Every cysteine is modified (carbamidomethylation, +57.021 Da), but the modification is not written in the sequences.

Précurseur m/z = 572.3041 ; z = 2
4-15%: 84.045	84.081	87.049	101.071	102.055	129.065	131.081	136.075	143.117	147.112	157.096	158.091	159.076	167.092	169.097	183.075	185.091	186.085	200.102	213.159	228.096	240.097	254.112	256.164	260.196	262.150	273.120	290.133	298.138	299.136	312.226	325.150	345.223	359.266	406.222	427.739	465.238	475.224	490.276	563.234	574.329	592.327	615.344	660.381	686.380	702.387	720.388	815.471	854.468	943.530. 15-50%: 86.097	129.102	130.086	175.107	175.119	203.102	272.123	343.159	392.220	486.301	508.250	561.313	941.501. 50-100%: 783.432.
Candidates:
* TTSAPAEPTLR (almost certain)
Monoisotopic mass: 1142.5932 Da; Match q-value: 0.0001; Order not fixed by the main ion series: P8-L10
What each peak is:
84.045 → imm. E-H2O
86.097 → imm. L/I
102.055 → imm. E
131.081 → int. SA-CO
158.091 → y1-NH3
159.076 → int. SA
169.097 → int. AP
175.107 → a2
175.119 → y1
185.091 → b2-H2O
203.102 → b2
272.123 → b3-H2O
290.133 → b3
298.138 → int. PAE
343.159 → b4-H2O
392.220 → y7²⁺
427.739 → y8²⁺
486.301 → y4
615.344 → y5
686.380 → y6
783.432 → y7
854.468 → y8
941.501 → y9

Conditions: Conditions of this sample: organism: Synechococcus; treatment: cyanophage infection. The digestion used trypsin. Spectra were recorded on Q Exactive using HCD fragmentation.